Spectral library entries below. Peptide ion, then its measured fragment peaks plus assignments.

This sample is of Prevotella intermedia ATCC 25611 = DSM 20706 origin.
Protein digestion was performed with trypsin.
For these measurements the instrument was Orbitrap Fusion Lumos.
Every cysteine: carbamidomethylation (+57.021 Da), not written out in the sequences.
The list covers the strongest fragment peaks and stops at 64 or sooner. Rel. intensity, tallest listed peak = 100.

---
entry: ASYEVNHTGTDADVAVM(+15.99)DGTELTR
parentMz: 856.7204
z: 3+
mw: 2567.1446
peak_mz: [136.08, 143.12, 161.09, 166.09, 171.11, 175.12, 189.09, 263.07, 276.17, 293.11, 302.10, 323.15, 334.14, 389.25, 403.15, 437.72, 469.72, 481.19, 487.25, 518.29, 519.25, 580.26, 587.24, 619.34, 668.26, 672.28, 672.78, 676.36, 681.28, 721.81, 773.37, 774.37, 782.30, 791.39, 801.37, 803.37, 831.36, 847.40, 864.35, 874.42, 881.37, 902.40, 938.32, 938.42, 959.42, 973.49, 980.44, 987.42, 1010.41, 1037.49, 1044.53, 1060.46, 1108.53, 1173.48, 1175.49, 1246.53, 1260.51, 1322.61, 1343.55, 1344.55, 1361.56, 1460.62, 1531.66, 1631.74]
I: [33, 12, 16, 12, 10, 15, 18, 8, 11, 12, 5, 5, 14, 16, 5, 8, 15, 14, 8, 12, 6, 7, 16, 16, 12, 10, 11, 90, 52, 8, 7, 5, 20, 100, 6, 7, 13, 8, 5, 85, 25, 21, 6, 100, 6, 47, 6, 5, 26, 46, 45, 6, 49, 22, 14, 10, 7, 6, 8, 11, 94, 21, 30, 6]
annotation: ["Imm-Y", "internal VA-CO", null, null, "internal VA", "y1", null, "internal M(+15.99)D", "y2", "internal YE", "internal DAD", null, null, "y3", "internal TDAD", "y8-CH4SO²⁺", "y8²⁺", null, "y9-CH4SO²⁺", "y4", "y9²⁺", null, null, "y5", null, "b13-H2O²⁺", "b13-H2O²⁺ isotope", "y6", "b13²⁺", "b14-H2O²⁺", "y7-H2O", "y7-NH3", null, "y7", null, null, null, null, null, "y8-CH4SO", null, "b8", null, "y8", "b9", "y9-CH4SO", null, null, null, "y9", "y10-CH4SO", "b10", "y10", null, "b11", "b12", null, "y12", "b13-H2O", "b13-H2O isotope", "b13", "b14", "b15", null]
ID confidence: very high